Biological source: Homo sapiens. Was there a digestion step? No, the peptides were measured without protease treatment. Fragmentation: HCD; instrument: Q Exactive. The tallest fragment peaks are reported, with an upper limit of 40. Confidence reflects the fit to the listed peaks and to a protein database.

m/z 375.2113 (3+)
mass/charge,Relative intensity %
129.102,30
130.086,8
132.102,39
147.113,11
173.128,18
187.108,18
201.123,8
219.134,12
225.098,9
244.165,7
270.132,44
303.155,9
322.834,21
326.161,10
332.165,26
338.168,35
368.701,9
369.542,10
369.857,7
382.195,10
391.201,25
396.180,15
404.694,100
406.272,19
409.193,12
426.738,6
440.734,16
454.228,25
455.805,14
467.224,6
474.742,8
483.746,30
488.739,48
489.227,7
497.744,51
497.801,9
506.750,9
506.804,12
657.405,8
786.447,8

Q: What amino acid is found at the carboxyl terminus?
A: Lysine [K].

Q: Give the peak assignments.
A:
147.113: y1+
244.165: y2+
657.405: y6+
786.447: y7+
225.098: b2+
467.224: b4+
391.201: b7++
440.734: b8++
129.102: y1-H2O+
130.086: y1-NH3+
382.195: b7-H2O++

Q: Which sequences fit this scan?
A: HSLEASRVPK, probability 99%

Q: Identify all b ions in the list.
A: b2, b4, b7 and b8.